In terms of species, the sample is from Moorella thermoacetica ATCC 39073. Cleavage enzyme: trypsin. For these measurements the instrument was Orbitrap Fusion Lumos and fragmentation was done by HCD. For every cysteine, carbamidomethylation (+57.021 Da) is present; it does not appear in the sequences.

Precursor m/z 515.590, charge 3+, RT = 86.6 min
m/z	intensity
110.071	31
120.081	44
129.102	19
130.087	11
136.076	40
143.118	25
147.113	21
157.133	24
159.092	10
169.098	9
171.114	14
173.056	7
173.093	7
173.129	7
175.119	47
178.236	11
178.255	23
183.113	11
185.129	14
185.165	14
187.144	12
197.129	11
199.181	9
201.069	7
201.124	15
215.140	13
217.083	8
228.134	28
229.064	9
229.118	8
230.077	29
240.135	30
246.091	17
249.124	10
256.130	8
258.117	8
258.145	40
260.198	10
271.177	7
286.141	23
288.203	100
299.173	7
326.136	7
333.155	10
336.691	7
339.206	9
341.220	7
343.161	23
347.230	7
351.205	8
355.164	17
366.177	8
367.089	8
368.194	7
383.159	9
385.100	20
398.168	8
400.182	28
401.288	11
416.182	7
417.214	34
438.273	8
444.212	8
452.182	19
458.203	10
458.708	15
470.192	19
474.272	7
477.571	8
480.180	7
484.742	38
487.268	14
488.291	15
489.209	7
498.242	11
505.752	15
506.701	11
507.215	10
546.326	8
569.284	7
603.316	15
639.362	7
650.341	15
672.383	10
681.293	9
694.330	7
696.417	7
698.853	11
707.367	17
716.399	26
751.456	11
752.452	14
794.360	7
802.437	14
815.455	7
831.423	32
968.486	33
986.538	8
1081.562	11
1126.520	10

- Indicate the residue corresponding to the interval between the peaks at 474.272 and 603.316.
  The residue matching the gap of 129.044 is glutamate (E), residue mass 129.043.

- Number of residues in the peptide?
  Length: 13 residues.

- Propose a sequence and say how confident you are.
  MNAFIHDLEADIR 0.99

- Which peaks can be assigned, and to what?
  110.071 H immonium, 120.081 F immonium, 175.119 y1, 229.064 b2-NH3, 246.091 b2, 271.177 y2-NH3, 288.203 y2, 333.155 int NAF, 366.177 int IHD, 474.272 y4, 484.742 y8 2+, 603.316 y5, 650.341 y11 2+, 698.853 y12-NH3 2+, 707.367 y12 2+, 716.399 y6, 831.423 y7, 968.486 y8, 1081.562 y9

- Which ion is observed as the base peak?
  The ion observed at m/z 288.203 is y2. It represents the last 2 residues (IR), charge 1+.